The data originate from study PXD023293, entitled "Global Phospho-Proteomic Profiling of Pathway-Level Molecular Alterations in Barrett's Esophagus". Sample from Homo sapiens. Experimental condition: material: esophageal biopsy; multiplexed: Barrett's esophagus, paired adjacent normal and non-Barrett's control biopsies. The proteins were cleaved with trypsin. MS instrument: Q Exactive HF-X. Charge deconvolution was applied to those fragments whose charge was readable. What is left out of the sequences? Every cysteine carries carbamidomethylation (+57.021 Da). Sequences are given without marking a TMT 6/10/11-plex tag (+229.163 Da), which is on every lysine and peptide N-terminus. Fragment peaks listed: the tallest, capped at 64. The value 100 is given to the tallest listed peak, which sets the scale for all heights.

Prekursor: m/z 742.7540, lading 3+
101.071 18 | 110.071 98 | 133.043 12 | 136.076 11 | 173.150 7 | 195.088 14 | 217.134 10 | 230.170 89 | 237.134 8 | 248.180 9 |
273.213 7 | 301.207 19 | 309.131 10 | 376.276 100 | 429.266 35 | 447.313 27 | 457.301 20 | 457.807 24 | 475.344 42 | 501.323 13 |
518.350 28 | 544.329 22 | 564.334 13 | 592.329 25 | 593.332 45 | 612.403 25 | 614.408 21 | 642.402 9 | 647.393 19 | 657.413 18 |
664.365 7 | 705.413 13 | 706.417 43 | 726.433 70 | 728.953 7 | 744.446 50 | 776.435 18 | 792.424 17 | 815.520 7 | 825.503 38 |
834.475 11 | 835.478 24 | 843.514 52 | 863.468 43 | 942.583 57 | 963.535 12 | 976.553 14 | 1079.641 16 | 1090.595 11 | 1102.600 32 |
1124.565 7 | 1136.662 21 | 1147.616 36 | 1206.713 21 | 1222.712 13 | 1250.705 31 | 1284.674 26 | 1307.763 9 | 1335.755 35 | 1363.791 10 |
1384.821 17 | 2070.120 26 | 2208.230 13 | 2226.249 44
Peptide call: AGVSISVVHGNLSEEAAK
Probability correct: 99%
Next best: none
Theoretical neutral mass: 2225.2421 Da
Precursor error: -0.9 ppm
Intensity explained: 64%
Source protein: Oxygen-dependent coproporphyrinogen-III oxidase, mitochondrial (CPOX, P36551)
Species: Homo sapiens
Measured neutral mass: 2225.240 Da
Stretches of unproven order: G2-V3
Ion assignments: 110.07 immonium H, 195.09 HG internal, 230.17 cleaved tag, 237.13 VH internal, 273.21 a1, 301.21 b1, 309.13 HGN internal, 376.28 y1, 447.31 y2, 457.30 b3, 501.32 y3-NH3, 518.35 y3, 544.33 b4, 647.39 y4, 657.41 b5, 726.43 b6-H2O, 744.45 b6, 776.44 y5, 815.52 a7, 825.50 b7-H2O, 843.51 b7, 863.47 y6, 942.58 b8, 963.54 y17^2+, 976.55 y7, 1079.64 b9, 1090.60 y8, 1136.66 b10, 1147.62 y9, 1222.71 a11, 1250.71 b11, 1284.67 y10, 1363.79 b12, 2226.25 parent